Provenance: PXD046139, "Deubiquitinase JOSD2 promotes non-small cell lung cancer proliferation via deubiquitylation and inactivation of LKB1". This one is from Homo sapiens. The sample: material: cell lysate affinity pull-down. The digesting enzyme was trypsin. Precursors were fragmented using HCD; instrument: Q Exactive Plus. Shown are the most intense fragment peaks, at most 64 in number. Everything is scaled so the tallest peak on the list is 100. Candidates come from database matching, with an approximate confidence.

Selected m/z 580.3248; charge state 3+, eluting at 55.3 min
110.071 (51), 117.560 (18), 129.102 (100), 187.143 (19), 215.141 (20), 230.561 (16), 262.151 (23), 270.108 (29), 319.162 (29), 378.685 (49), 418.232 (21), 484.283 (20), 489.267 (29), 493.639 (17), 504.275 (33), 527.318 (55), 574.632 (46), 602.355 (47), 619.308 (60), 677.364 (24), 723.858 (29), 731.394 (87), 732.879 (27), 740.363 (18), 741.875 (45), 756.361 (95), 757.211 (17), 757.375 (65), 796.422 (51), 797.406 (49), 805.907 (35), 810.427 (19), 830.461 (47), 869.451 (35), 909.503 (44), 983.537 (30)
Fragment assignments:
129.102: y1-H2O
270.108: internal PGD
319.162: y3
418.232: y4
489.267: y5
527.318: b5
602.355: y6
731.394: y7
796.422: b8
830.461: y8
909.503: b9
Possible identities:
#1 AKDIVPGDIVEIAVGDK (confidence 99%)
Elemental formula: C77H131N19O26 | Mass error: +0.7 ppm | Cleavages seen: 8 of 16 | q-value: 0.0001 | Source protein: Sarcoplasmic/endoplasmic reticulum calcium ATPase 2 (ATP2A2, P16615) | Protein positions: 142-158 | Taxon: Homo sapiens | Order taken from the database: A1-V5, P6-D8, G15-K17